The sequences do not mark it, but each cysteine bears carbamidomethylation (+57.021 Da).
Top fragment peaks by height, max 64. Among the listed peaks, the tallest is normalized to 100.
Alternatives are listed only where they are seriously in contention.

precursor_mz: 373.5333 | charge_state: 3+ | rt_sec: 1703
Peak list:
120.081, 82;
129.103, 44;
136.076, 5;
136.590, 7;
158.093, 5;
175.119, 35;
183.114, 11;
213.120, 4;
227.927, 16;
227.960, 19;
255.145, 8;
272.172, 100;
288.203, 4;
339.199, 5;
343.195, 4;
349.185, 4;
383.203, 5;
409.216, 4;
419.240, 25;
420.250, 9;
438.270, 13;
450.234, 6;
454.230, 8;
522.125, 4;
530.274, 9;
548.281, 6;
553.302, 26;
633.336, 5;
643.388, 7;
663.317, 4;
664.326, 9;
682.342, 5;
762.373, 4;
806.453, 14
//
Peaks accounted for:
y1 +R: 175.119
y2 +P: 272.172
y2^2+: 136.590
y3 +F: 419.240
y4 +E: 548.281
y6 +VD: 762.373
y1-NH3: 158.093
y2-NH3: 255.145
y4-H2O: 530.274
b3-H2O: 339.199
b4-H2O: 438.270
b5-H2O: 553.302
b6-H2O: 682.342
int KVD: 343.195
imm(F): 120.081
Likeliest peptide: EVKVDEFPR (0.99)
Theoretical neutral mass: 1117.5768 Da; Error: +1.2 ppm; Share of listed intensity explained: 64%; Bonds covered: 5 of 8

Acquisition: The study covers Mus musculus and Heterocephalus glaber. Experimental condition: extract: in-gel tryptic digest. Digestion was done with trypsin. Measured on Orbitrap Exploris 480 (HCD).